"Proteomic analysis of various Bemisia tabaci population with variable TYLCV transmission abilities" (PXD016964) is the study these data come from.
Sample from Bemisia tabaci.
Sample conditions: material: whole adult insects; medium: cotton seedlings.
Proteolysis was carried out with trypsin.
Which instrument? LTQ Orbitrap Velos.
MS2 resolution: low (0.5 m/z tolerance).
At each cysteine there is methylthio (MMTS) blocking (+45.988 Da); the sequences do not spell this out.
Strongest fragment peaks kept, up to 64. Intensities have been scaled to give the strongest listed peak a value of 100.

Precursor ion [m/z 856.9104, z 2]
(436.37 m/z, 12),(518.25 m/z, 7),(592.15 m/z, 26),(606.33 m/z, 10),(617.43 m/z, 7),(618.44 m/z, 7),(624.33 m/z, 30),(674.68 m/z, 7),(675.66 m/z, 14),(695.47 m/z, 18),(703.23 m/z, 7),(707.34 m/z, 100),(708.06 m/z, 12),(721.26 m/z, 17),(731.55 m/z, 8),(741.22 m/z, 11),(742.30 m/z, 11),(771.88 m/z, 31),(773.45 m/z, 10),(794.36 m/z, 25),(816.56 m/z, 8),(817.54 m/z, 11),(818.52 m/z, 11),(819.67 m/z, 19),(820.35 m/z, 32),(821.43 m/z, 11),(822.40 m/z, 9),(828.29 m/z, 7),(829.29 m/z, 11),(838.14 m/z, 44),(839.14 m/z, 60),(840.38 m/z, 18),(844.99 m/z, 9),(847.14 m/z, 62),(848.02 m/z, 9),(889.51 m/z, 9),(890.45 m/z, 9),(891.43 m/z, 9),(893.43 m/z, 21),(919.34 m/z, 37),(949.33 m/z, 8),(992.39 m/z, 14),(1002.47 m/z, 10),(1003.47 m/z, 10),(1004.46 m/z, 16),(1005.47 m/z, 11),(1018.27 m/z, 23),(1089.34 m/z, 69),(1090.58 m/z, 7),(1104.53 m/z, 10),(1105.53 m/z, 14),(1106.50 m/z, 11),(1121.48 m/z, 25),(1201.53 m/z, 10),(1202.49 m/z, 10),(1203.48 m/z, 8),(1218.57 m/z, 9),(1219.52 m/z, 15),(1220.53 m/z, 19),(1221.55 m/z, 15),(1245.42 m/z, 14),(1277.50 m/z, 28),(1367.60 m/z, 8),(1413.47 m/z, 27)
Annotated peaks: y14²⁺ 707.34, y10 1089.34, y8 919.34, y7 820.35, y15²⁺ 771.88, b7 624.33, b14 1277.50, y14 1413.47, y5 592.15, b12 1121.48, b9 794.36, y9 1018.27, b10 893.43, b8 695.47, y6 721.26, b11 992.39, y12 1245.42, y7 13C 821.43, b7-H2O 606.33, y6-H2O 703.23
Best match: AVEPAGVAVVVEGVHMC (99%)
Modified residues: only the fixed ones; Backbone bonds with an ion: 10 of 16; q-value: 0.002; Residues the ladder does not order: A1-V2, P4-A5, G6-V7, G13-V14, H15-C17